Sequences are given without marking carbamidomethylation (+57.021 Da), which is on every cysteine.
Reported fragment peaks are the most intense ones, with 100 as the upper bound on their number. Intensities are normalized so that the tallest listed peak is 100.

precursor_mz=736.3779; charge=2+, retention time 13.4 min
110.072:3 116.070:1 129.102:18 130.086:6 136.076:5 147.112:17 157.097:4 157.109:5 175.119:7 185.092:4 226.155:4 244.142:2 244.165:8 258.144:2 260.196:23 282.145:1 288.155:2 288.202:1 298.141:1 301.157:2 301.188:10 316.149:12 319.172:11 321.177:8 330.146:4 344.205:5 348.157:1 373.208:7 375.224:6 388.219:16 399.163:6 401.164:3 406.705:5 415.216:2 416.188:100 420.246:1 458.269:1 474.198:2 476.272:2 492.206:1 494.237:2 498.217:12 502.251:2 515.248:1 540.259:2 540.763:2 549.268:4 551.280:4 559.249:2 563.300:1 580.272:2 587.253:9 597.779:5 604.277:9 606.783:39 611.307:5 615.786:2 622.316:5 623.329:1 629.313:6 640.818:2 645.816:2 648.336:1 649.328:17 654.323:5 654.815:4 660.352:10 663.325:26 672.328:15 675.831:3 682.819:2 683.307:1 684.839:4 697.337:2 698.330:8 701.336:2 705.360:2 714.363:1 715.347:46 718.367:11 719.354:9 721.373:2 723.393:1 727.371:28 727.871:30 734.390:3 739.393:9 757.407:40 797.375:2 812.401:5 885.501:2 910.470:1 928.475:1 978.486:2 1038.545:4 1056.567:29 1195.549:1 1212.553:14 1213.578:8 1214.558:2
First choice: RSGN[+0.9840]GNKPPSTDLK (prob. 0.99)
Chemical formula: C60H102N20O23
Theoretical neutral mass: 1470.7427 Da
Matched intensity: 69%
Stretches of unproven order: R1-S2, G5-N6
Ion assignments: 416.188 b4, 715.347 b7, 757.407 y7, 606.783 b12++, 727.871 prec-NH3++, 1056.567 y10, 727.371 prec-H2O++, 663.325 b13++, 260.196 y2, 129.102 y1-H2O, 649.328 y13-H2O++, 147.112 y1, 1212.553 b12, 498.217 int. PPSTD, 660.352 y6, 739.393 y7-H2O, 587.253 b6, 130.086 y1-NH3, 375.224 y3, 399.163 b4-NH3, 406.705 b8++, 597.779 b12-H2O++, 812.401 b8, 654.323 b13-H2O++, 549.268 b11++, 654.815 b13-NH3++, 1038.545 y10-H2O, 185.092 int. PS, 157.097 int. PS-CO, 226.155 int. KP, 401.164 int. PSTD, 885.501 y8, 540.763 b11-H2O++ 13C, 476.272 y4, 540.259 b11-H2O++, 301.157 b3, 244.142 b2, 697.337 b7-H2O, 563.300 y5, 282.145 int. PPS

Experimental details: Sample from Homo sapiens. Recorded for this sample: run type: fraction series; strain: MHCC97H; material: cells; health: hepatocellular carcinoma; method: Q Exactive, data-dependent LC-MS/MS. Peptide fragmentation: HCD.